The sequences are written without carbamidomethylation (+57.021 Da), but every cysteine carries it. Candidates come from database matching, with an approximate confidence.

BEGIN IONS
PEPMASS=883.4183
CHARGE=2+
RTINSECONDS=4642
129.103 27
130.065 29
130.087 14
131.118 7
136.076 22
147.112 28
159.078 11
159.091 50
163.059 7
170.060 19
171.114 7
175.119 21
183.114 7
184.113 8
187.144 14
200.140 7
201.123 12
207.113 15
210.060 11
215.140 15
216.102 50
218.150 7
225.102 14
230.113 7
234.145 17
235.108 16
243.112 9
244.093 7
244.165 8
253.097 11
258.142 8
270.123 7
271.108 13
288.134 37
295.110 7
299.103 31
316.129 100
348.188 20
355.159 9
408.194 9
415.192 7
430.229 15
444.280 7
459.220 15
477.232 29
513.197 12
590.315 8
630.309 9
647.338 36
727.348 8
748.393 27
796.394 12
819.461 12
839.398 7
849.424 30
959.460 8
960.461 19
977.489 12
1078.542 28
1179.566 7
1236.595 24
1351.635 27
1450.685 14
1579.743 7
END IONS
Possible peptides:
  WEVDGTTQTTGIENSK	0.99
PTMs: none
Error: +3.1 ppm
Cleavages seen: 15 of 15
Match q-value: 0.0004
Measured neutral mass: 1764.822 Da
Stretches of unproven order: none
Interpreted peaks: b2 = 316.13, immonium W = 159.09, a2 = 288.13, y6 = 647.34, y8 = 849.42, y4 = 477.23, y10 = 1078.54, y1 = 147.11, y1-18 = 129.10, y7 = 748.39, y13 = 1351.64, y12 = 1236.60, y3 = 348.19, y9-17 = 960.46, y2 = 234.15, y4-18 = 459.22, y14 = 1450.69, y1-17 = 130.09, y9 = 977.49, internal GT = 159.08, y6-17 = 630.31, y5 = 590.32, y9-18 = 959.46, internal EN = 244.09, y15 = 1579.74, y11 = 1179.57, internal TQ = 230.11, internal GI = 171.11, b3 = 415.19

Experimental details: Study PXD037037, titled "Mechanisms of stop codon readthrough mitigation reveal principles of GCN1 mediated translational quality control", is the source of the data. Species listed for the study: Caenorhabditis elegans and Homo sapiens. Cleavage enzyme: trypsin. The spectra come from Q Exactive HF, and fragmentation was by HCD.